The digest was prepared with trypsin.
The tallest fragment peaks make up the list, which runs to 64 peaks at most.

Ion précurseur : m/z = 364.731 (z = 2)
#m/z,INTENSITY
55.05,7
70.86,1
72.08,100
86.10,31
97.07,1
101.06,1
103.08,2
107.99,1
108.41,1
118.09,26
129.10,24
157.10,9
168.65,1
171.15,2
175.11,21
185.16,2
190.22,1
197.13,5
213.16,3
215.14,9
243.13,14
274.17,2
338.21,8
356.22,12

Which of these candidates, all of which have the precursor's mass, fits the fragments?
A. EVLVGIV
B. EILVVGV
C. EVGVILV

B, EILVVGV.

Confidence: strong
Ions assigned: 118.09 = y1, 175.11 = y2, 274.17 = y3, 243.13 = b2, 356.22 = b3, 157.10 = y2-18, 338.21 = b3-18, 215.14 = a2, 185.16 = internal LV-28, 213.16 = internal LV, 72.08 = Imm-V, 86.10 = Imm-L/I